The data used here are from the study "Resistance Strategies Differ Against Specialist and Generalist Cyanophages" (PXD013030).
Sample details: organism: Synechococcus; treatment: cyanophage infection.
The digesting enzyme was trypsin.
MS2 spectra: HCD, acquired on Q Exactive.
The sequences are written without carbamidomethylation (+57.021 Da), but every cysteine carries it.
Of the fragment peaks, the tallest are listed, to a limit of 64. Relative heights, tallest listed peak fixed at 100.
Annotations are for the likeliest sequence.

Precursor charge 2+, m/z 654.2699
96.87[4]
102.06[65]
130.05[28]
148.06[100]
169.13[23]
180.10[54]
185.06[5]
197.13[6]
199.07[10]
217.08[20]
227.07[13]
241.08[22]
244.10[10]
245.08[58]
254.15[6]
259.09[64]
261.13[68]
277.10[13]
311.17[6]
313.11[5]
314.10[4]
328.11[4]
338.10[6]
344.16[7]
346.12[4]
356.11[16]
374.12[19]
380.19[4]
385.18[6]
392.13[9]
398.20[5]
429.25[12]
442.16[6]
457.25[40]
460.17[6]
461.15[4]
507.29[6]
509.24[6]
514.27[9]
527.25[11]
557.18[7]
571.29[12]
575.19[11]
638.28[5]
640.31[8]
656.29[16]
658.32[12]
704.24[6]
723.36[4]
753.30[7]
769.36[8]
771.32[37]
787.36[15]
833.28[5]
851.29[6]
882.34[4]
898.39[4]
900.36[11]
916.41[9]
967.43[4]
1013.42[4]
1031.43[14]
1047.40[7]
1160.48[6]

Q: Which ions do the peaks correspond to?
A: 102.06 -> Imm-E, 130.05 -> y1-H2O, 148.06 -> y1, 197.13 -> b2-CH4SO, 199.07 -> int SE-H2O, 217.08 -> int SE, 227.07 -> int ED-H2O, 245.08 -> int ED, 254.15 -> int PVG, 259.09 -> y2-H2O, 261.13 -> b2, 277.10 -> y2, 311.17 -> int PVGG, 328.11 -> int SEE-H2O, 344.16 -> int M(ox)PV, 346.12 -> int SEE, 374.12 -> y3-H2O, 392.13 -> y3, 398.20 -> int PVGGS, 429.25 -> a4, 457.25 -> b4, 461.15 -> int SEED, 507.29 -> b6-CH4SO, 514.27 -> b5, 527.25 -> int PVGGSE, 571.29 -> b6, 640.31 -> b7-H2O, 658.32 -> b7, 723.36 -> b8-CH4SO, 769.36 -> b8-H2O, 787.36 -> b8, 833.28 -> y8-H2O, 851.29 -> y8, 898.39 -> b9-H2O, 916.41 -> b9, 1013.42 -> b10-H2O, 1031.43 -> b10, 1047.40 -> y10, 1160.48 -> b11

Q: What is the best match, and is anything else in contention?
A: LM(ox)PVGGSEEDEE
Probability correct: 99%

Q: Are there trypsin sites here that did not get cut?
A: There are none.

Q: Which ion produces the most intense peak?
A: The signal at m/z 148.06 corresponds to y1, namely the last residue (E), charge 1+.

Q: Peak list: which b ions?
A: b2, b4, b5, b6, b7, b8, b9, b10 and b11.